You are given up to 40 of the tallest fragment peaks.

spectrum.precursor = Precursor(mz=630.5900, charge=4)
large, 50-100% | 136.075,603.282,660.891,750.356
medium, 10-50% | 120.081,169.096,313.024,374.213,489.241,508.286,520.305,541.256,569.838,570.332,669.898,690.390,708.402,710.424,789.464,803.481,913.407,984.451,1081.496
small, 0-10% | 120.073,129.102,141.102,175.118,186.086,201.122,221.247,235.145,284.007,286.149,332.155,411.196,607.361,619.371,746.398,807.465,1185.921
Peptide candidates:
1) (ac)-YLGKKVTHAVVTVPAYFNDAQR (0.90)
Mods: acetylation on the N-terminus | Precursor mass error: -0.9 ppm | Matched intensity: 57% | Bond coverage: 9 of 21 | From protein: Endoplasmic reticulum chaperone BiP (HSPA5, P11021) | Protein positions: 160-181
Annotation:
F immonium: 120.081
Y immonium: 136.075
internal-PA-CO: 141.102
internal-PA: 169.096
y1+: 175.118
internal-VT: 201.122
y2-NH3+: 286.149
y3+: 374.213
y4+: 489.241
y9++: 541.256
b10++: 570.332
y5+: 603.282
y6+: 750.356
y7+: 913.407
y8+: 984.451
y9+: 1081.496

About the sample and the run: The sample derives from Homo sapiens. Acquired with HCD fragmentation.